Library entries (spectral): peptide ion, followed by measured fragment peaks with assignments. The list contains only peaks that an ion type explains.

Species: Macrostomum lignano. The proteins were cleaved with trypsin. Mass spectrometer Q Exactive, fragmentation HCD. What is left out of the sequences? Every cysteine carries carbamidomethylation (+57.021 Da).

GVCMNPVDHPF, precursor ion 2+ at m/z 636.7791
104.053   8 "imm. M"
110.072   32 "imm. H"
120.081   32 "imm. F"
129.103   82 "a2"
133.043   100 "imm. C(cam)"
157.097   11 "b2"
263.139   38 "y2"
312.156   14 "int(PVD)"
317.128   32 "b3"
382.188   9 "y3-H2O"
400.198   10 "y3"
406.121   15 "int(CMN)"
449.215   29 "int(PVDH)"
711.348   38 "y6"
825.392   11 "y7"
Probability correct: 0.99